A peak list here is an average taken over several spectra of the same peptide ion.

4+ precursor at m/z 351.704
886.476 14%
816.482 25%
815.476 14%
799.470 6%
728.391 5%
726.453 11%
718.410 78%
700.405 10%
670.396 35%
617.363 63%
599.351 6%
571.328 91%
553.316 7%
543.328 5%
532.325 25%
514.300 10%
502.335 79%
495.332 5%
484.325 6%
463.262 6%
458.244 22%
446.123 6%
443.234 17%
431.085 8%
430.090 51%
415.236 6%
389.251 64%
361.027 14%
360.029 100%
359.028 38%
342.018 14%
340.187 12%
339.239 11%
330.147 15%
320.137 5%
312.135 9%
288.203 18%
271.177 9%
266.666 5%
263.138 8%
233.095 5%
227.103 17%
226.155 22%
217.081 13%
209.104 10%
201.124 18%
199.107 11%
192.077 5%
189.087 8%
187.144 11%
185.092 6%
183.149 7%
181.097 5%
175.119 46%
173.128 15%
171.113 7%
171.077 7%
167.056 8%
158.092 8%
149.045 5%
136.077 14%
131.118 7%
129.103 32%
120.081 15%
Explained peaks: 175.12 = y1 +R, 288.20 = y2 +L, 389.25 = y3 +T, 502.34 = y4 +L, 617.36 = y5 +D, 718.41 = y6 +T, 226.16 = b2 +KP, 158.09 = y1-NH3, 271.18 = y2-NH3, 484.33 = y4-H2O, 599.35 = y5-H2O, 700.41 = y6-H2O, 799.47 = y7-H2O
Candidates, best first: {"KPTM[Oxidation]LVTDLTLR": "99%"}
Mods: oxidation on M4; Formula: C61H110N16O19S; Monoisotopic mass: 1402.7854 Da; Bond coverage: 7 of 11; Protein: Catalase-peroxidase (katG, P13029); Protein positions: 370-381; Order taken from the database: K1-P2, T3-V6

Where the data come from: Species: Escherichia coli. Fragment ions were generated by HCD.